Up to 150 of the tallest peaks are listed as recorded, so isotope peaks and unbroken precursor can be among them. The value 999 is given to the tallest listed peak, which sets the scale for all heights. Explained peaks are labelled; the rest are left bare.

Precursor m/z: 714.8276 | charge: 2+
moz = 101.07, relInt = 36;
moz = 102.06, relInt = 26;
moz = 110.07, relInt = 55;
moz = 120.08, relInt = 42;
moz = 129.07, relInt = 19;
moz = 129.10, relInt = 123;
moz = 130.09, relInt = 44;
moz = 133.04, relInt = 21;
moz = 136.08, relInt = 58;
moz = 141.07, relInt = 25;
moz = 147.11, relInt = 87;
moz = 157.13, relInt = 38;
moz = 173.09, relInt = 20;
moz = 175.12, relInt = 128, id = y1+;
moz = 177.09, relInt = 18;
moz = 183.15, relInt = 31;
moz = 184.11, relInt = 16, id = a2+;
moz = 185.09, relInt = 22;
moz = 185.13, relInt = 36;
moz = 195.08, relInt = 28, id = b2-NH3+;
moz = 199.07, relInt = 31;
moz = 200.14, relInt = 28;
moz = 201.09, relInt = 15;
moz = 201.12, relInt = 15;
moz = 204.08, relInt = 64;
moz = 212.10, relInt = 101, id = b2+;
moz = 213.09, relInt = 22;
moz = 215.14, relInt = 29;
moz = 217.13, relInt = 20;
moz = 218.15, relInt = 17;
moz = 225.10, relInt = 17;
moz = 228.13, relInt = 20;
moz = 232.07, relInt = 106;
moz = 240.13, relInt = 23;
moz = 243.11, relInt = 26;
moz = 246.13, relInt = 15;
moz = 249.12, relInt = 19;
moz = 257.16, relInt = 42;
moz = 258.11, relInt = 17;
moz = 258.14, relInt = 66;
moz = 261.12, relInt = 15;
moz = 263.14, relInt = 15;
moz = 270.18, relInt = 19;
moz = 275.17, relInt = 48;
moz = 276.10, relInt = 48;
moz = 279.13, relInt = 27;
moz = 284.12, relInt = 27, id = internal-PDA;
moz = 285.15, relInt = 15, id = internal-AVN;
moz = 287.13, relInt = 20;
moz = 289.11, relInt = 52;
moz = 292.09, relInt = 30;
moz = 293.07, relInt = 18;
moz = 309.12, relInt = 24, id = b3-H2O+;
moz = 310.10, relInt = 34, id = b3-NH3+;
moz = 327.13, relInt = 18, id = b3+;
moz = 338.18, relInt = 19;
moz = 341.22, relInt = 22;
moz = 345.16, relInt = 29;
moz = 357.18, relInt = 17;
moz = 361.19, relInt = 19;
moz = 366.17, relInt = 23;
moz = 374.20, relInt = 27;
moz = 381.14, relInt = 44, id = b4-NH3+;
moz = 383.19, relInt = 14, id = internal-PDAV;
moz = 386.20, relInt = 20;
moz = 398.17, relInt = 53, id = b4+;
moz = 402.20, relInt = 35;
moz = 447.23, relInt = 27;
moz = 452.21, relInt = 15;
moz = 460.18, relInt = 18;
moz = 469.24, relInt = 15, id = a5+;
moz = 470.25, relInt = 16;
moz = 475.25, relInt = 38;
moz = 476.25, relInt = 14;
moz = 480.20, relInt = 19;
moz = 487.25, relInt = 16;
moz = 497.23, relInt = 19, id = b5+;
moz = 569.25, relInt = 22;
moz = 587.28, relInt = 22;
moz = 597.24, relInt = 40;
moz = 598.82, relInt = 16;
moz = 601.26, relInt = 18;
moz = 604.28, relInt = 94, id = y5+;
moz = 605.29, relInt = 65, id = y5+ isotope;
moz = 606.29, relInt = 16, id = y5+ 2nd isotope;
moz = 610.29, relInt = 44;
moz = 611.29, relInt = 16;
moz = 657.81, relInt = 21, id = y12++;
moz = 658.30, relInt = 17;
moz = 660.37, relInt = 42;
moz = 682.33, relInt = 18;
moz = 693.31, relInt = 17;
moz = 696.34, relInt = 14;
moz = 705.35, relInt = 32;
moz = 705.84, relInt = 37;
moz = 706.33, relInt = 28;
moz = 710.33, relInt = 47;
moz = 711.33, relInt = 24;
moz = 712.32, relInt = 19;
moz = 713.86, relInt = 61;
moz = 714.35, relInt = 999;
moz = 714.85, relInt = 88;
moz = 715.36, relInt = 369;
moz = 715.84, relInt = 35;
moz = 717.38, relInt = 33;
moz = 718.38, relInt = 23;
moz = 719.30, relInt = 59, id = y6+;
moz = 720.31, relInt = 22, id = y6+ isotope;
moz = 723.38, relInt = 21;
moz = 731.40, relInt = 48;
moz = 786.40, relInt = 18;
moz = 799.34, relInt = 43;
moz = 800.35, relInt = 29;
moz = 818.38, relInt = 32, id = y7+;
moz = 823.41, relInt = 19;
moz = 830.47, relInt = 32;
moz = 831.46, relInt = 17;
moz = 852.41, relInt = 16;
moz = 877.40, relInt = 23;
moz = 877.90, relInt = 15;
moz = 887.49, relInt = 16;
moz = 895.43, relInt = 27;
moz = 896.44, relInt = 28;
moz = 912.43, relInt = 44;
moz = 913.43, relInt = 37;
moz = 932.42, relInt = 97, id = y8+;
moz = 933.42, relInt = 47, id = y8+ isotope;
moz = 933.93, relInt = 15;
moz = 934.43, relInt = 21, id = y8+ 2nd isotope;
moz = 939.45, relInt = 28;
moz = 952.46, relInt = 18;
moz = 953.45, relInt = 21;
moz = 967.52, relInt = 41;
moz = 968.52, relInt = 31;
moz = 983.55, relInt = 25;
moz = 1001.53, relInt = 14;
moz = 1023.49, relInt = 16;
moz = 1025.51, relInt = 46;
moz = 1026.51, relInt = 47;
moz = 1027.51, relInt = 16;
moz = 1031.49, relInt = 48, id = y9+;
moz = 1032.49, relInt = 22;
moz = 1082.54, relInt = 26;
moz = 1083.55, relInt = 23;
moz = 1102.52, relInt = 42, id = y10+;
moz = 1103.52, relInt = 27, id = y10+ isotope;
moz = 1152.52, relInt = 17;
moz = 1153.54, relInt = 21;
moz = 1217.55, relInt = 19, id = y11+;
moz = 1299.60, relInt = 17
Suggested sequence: NPDAVNVDGWADR
Chance of being right: 99%
Modified residues: none
Molecular formula: C60H89N19O22
Monoisotopic mass: 1427.6430 Da
Precursor mass error: -1.6 ppm
Measured neutral mass: 1427.641 Da
Residues the ladder does not order: G9-D12
Probably co-isolated: C(+57.02)AIDHILEAEQK/2 at m/z 713.85, with 147.11 = y1+, 232.07 = b2+, 275.17 = y2+, 345.16 = b3+, 460.18 = b4+, 475.25 = y4+, 710.33 = b6+, 717.38 = y6+, 823.41 = b7+, 952.46 = b8+, 967.52 = y8+, 1023.49 = b9+, 1082.54 = y9+

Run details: Sample species: Arabidopsis thaliana. Sample conditions: material: anthers; time: flower stage 12-15; genotype: QQS overexpression (35S:QQS-Flag); extract: anti-FLAG immunoprecipitation. The protease here was trypsin. Instrument: LTQ (fragmentation by HCD).